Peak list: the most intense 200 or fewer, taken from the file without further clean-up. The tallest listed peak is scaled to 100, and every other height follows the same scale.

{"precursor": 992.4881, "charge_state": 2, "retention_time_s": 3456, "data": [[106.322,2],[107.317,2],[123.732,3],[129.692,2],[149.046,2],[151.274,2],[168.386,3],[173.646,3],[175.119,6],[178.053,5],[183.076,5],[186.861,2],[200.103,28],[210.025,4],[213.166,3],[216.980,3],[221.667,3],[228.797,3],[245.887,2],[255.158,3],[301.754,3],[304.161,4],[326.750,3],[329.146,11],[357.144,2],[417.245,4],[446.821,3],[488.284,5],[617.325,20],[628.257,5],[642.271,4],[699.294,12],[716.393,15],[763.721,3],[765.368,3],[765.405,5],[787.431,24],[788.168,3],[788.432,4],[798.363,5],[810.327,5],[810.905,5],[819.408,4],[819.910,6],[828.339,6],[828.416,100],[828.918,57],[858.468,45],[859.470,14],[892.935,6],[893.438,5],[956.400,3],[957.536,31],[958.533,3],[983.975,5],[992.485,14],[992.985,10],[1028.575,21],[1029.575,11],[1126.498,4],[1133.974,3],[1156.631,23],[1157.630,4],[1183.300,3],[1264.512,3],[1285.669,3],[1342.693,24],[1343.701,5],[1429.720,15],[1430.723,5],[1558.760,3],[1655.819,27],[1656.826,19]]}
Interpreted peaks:
175.119: y1+
304.161: y2+
417.245: y3+
488.284: y4+
617.325: y5+
716.393: y6+
787.431: y7+
858.468: y8+
957.536: y9+
1028.575: y10+
1156.631: y11+
1285.669: y12+
1342.693: y13+
1429.720: y14+
1558.760: y15+
1655.819: y16+
828.416: y16++
892.935: y17++
200.103: b2+
329.146: b3+
642.271: b6+
699.294: b7+
828.339: b8+
956.400: b9+
1126.498: b11+
819.408: y16-H2O++
819.910: y16-NH3++
183.076: b2-NH3+
810.327: b8-H2O+
983.975: precursor-NH3++
992.485: precursor++
628.257: int PESGEQ
788.432: y7+ M+1
828.918: y16++ M+1
859.470: y8+ M+1
893.438: y17++ M+1
958.533: y9+ M+1
992.985: precursor++ M+1
1029.575: y10+ M+1
1157.630: y11+ M+1
1343.701: y13+ M+1
1430.723: y14+ M+1
1656.826: y16+ M+1
Match: AQEPESGEQAVAAVEALER
ID confidence: 99%
Next best: n/a
Monoisotopic mass: 1982.9545 Da
Error: +3.6 ppm
Cleavages seen: 17 of 18
From protein: Zinc finger protein 496 (ZNF496, Q96IT1)
Residues: 104-122
Protein's organism: Homo sapiens
Order taken from the database: A1-Q2

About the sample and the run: This one is from Homo sapiens. Recorded for this sample: strain: U2OS; material: cells; method: Q Exactive HF; fraction: F1. enzyme=trypsin. Fragmentation: HCD.